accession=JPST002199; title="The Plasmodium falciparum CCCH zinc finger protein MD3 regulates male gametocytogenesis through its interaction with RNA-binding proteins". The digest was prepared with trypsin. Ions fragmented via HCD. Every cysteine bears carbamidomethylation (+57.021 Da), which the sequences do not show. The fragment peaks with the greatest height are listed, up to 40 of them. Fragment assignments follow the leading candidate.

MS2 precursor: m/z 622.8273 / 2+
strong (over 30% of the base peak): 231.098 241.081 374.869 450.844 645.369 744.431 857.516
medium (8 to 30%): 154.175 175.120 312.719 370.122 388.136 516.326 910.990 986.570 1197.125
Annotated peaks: y1 = 175.120, y4 = 516.326, y5 = 645.369, y6 = 744.431, y7 = 857.516, y8 = 986.570, b3 = 388.136, b2-H2O = 241.081, b3-H2O = 370.122, a2 = 231.098
Putative IDs: {"EEELVEVNKR": "99%"}
Modifications: none
Chemical formula: C52H89N15O20
Calculated monoisotopic mass: 1243.6408 Da
Explained intensity: 65%
Observed mass: 1243.640 Da
Order not shown by the fragments: V7-K9